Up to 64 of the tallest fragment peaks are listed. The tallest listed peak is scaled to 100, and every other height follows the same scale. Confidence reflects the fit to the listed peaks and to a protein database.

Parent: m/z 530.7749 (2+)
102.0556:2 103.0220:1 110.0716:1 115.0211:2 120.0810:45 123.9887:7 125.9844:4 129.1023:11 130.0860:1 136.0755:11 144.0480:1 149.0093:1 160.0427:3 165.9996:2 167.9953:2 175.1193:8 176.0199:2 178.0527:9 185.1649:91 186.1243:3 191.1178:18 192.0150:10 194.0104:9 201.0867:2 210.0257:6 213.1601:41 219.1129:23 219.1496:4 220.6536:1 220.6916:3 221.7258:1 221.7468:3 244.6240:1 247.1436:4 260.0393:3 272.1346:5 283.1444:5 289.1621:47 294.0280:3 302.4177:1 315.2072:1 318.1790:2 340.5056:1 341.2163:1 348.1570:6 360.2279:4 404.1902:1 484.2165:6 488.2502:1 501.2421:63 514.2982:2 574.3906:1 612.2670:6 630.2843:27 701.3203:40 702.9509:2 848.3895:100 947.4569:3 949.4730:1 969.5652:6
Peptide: LVFAEPDNR
Match confidence: 0.99
PTMs: none; Monoisotopic mass: 1059.5349 Da; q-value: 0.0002
Assigned peaks: 102.0556 is imm. E | 120.0810 is imm. F | 175.1193 is y1+ | 185.1649 is a2+ | 191.1178 is int(FA-CO) | 201.0867 is int(AE) | 213.1601 is b2+ | 219.1129 is int(FA) | 219.1496 is int(VF-CO) | 247.1436 is int(VF) | 272.1346 is y2-NH3+ | 289.1621 is y2+ | 318.1790 is int(VFA) | 348.1570 is int(FAE) | 360.2279 is b3+ | 404.1902 is y3+ | 484.2165 is y4-NH3+ | 501.2421 is y4+ | 630.2843 is y5+ | 701.3203 is y6+ | 848.3895 is y7+ | 947.4569 is y8+

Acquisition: Digestion was done with trypsin. The instrument in this experiment was Orbitrap Fusion. Fragment m/z values are singly charged equivalents where a charge could be assigned, and as recorded otherwise.